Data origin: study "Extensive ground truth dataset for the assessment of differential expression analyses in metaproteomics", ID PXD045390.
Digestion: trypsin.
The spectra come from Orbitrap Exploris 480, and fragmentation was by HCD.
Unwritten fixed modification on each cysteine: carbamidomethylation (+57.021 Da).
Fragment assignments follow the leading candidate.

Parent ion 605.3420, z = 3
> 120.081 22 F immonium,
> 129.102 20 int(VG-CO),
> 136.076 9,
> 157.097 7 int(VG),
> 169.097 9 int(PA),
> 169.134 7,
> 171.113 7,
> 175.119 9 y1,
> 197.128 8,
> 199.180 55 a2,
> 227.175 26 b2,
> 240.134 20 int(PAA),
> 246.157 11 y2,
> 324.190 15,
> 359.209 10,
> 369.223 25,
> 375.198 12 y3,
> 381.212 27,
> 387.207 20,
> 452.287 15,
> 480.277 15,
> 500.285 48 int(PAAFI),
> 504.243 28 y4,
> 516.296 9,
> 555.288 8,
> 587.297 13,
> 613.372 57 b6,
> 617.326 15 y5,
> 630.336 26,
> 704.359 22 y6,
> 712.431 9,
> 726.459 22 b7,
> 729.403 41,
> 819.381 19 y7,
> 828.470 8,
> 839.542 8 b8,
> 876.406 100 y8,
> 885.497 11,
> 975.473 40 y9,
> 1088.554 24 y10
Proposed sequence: ILPAAFIIVGDSIEEAR
Assignment confidence: almost certain, 99%
Alternative assignments: nothing close
Modifications: none
Monoisotopic mass: 1812.9985 Da
Precursor mass error: +3.1 ppm
Bonds covered: 12 of 16
Neutral mass: 1813.004 Da